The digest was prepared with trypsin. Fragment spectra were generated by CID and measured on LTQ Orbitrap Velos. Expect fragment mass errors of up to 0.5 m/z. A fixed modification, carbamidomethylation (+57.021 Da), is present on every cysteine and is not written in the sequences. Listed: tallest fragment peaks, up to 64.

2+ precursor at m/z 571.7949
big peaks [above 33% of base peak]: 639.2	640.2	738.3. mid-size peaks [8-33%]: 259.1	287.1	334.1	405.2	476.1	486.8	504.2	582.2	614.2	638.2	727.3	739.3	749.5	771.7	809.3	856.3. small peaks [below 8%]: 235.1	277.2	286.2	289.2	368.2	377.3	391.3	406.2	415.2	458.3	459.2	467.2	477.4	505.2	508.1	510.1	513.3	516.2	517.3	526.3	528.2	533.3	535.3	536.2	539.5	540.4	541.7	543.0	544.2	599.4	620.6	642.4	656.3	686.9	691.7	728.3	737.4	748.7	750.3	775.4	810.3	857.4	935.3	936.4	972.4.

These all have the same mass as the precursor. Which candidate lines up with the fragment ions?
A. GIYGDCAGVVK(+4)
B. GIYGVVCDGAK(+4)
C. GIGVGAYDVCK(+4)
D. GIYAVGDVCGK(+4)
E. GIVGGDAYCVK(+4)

D, GIYAVGDVCGK(+4). Series b and y, matched ions: 10 for A, 9 for B, 4 for C, 14 for D and 3 for E.

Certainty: secure
Peak assignments:
* 334.1 = b3
* 368.2 = y3
* 377.3 = a4
* 405.2 = b4
* 406.2 = b4 isotope
* 467.2 = y4
* 486.8 = y9^2+
* 504.2 = b5
* 505.2 = b5 isotope
* 533.3 = a6
* 582.2 = y5
* 639.2 = y6
* 640.2 = y6 isotope
* 738.3 = y7
* 739.3 = y7 isotope
* 775.4 = b8
* 809.3 = y8
* 810.3 = y8 isotope
* 935.3 = b9
* 936.4 = b9 isotope
* 972.4 = y9